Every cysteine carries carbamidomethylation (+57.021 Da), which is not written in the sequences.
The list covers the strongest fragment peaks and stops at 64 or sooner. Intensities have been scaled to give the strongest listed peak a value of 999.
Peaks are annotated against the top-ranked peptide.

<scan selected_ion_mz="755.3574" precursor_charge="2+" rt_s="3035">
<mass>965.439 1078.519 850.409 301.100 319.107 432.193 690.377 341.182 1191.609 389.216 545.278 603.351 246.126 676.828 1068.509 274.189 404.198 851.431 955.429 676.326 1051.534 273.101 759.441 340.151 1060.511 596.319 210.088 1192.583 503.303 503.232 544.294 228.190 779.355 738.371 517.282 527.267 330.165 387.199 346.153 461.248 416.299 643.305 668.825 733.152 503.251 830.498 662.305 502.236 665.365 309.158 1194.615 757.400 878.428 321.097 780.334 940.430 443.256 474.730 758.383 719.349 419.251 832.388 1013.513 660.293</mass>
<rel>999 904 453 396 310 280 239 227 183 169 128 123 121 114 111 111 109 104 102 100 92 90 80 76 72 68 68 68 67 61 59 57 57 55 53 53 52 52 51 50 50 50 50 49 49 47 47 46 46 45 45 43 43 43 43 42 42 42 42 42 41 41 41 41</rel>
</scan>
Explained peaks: 274.189 y2+ +VR, 389.216 y3+ +D, 603.351 y5+ +TI, 690.377 y6+ +S, 850.409 y7+ +C, 965.439 y8+ +D, 1078.519 y9+ +I, 1191.609 y10+ +I, 676.326 y11++ +C, 319.107 b3+ +GTC, 432.193 b4+ +I, 545.278 b5+ +I, 660.293 b6+ +D, 832.388 y7-H2O+, 1060.511 y9-H2O+, 301.100 b3-H2O+, 527.267 b5-H2O+, 404.198 a4+, 517.282 a5+, 330.165 TID internal, 502.236 CIID internal, 676.828 y11++ M+1
First choice: GTCIIDCSTIDVR
Certainty: very strong
Modifications: only the fixed ones
Formula: C60H104N18O23S2
Monoisotopic mass: 1508.6963 Da
Error: +2.6 ppm
Explained intensity: 65%
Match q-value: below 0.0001
Neutral mass: 1508.700 Da
Order taken from the database: G1-T2, T9-I10, V12-R13

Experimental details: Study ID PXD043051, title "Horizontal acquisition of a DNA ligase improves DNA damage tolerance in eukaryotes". The sample material stems from Adineta vaga. Digestion protease: trypsin. Instrument for these spectra: timsTOF Pro.